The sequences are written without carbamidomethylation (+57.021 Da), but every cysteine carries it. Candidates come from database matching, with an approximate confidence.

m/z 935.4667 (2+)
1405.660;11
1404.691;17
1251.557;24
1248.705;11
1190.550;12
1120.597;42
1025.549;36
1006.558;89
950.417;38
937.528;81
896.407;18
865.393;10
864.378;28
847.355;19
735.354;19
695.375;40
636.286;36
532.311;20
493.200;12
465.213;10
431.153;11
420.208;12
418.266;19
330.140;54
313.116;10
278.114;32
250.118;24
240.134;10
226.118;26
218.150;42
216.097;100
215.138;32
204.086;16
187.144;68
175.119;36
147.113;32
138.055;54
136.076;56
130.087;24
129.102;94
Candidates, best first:
1. TNNYEKNPTLYNSLAK, probability 0.99
Mods: none
Elemental formula: C82H128N22O28
Monoisotopic mass: 1868.9268 Da
Mass error: -4.3 ppm
Share of listed intensity explained: 64%
Cleavages seen: 11 of 15
Precursor neutral mass: 1868.919 Da
Order not shown by the fragments: T1-N2, P8-L10, S13-L14
Annotated peaks:
y1-H2O 129.102
y1-NH3 130.087
Imm-Y 136.076
y1 147.113
internal TL-CO 187.144
internal TL 215.138
b2 216.097
y2 218.150
internal NY-CO 250.118
internal NY 278.114
b3-NH3 313.116
b3 330.140
y4 418.266
b4 493.200
y5 532.311
y6 695.375
b7-NH3 847.355
b7 864.378
y9 1006.558
y10 1120.597
y11 1248.705

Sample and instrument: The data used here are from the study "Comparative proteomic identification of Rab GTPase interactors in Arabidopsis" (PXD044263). Derived from Arabidopsis thaliana. Proteolysis: trypsin. Instrument of acquisition: Q Exactive.